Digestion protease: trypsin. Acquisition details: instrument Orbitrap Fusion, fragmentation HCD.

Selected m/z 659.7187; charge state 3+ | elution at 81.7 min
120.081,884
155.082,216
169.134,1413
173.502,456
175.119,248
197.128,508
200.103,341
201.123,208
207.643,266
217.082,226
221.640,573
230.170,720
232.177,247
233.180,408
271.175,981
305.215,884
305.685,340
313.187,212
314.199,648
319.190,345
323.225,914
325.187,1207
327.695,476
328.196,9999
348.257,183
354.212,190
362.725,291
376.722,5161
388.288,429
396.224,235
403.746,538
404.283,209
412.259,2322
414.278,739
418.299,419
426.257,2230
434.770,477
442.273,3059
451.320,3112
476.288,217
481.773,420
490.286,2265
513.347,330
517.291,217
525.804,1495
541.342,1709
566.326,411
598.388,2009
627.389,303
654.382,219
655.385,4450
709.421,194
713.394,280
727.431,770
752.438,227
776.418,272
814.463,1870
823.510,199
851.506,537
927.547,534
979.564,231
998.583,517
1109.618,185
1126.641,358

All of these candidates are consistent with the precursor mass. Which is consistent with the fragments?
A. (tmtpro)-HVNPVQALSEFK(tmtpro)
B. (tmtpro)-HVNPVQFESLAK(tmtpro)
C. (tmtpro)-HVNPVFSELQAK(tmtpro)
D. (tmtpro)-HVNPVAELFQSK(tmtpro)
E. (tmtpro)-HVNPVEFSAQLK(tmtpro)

Final answer: A, (tmtpro)-HVNPVQALSEFK(tmtpro). b and y ions matched in the spectrum: 20 for A, 15 for B, 15 for C, 12 for D and 12 for E.

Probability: 99%
Peaks accounted for: 120.08 -> immonium F, 169.13 -> int PV-28, 197.13 -> int PV, 200.10 -> int QA, 201.12 -> int LS, 217.08 -> int SE, 221.64 -> b1(2+), 271.18 -> b2(2+), 305.22 -> intact tag, 313.19 -> int QAL, 319.19 -> b3-18(2+), 325.19 -> int PVQ, 328.20 -> b3(2+), 376.72 -> b4(2+), 396.22 -> int PVQA, 414.28 -> a1, 426.26 -> b5(2+), 442.27 -> b1, 451.32 -> y1, 481.77 -> b6-17(2+), 490.29 -> b6(2+), 513.35 -> a2, 517.29 -> b7-17(2+), 525.80 -> b7(2+), 541.34 -> b2, 598.39 -> y2, 627.39 -> a3, 655.39 -> b3, 709.42 -> y3-18, 727.43 -> y3, 752.44 -> b4, 814.46 -> y4, 823.51 -> a5, 851.51 -> b5, 927.55 -> y5, 979.56 -> b6, 998.58 -> y6, 1109.62 -> y7-17, 1126.64 -> y7